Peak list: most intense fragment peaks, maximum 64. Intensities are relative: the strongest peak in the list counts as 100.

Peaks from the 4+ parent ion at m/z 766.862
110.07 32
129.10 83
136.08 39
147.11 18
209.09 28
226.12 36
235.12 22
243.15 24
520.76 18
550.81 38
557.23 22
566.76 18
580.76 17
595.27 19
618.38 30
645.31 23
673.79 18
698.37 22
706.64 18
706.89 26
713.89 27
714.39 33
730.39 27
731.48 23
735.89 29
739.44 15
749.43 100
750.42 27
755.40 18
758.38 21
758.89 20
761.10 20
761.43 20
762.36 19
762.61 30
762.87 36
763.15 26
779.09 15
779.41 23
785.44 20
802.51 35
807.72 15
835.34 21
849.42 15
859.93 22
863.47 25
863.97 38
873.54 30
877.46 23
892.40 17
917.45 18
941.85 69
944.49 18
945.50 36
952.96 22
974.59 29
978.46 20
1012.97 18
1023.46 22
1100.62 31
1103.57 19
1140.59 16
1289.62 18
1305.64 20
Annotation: H immonium = 110.07; y1-H2O = 129.10; Y immonium = 136.08; y1 = 147.11; y9++ = 520.76; b15+++ = 557.23; b10++ = 580.76; b5 = 645.31; b12++ = 673.79; y12++ = 698.37; y7 = 730.39; precursor-H2O++++ = 762.36; precursor-NH3++++ = 762.61; b15++ = 835.34; y15++ = 859.93; y8 = 877.46; y16++ = 917.45; y17++ = 952.96; b18++ = 1012.97; b9 = 1023.46
Sequence: IREMDSFSGHADHGELLEYFDRTGGPK
Confidence: high, 90%
Monoisotopic mass: 3063.4145 Da
Intensity explained: 30%
Bond coverage: 10 of 26
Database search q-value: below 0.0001
Stretches of unproven order: I1-D5, S6-G9, H13-E15, L16-E18, D21-P26
Probably co-isolated: NKPHVNVGTIGHVDHGKTSLTAAITSVLAK/4 at m/z 767.18, with b2 = 243.15; y6 = 618.38; y8 = 802.51; y9 = 873.54; y10 = 974.59

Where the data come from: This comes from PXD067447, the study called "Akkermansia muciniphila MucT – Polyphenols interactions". Derived from Akkermansia muciniphila ATCC BAA-835. Experimental condition: strain: MucT (ATCC BAA-835); material: cells; medium: basal medium; treatment: vehicle control; time: 21 h. Cleaved with trypsin. Setup: Orbitrap Exploris 480, HCD.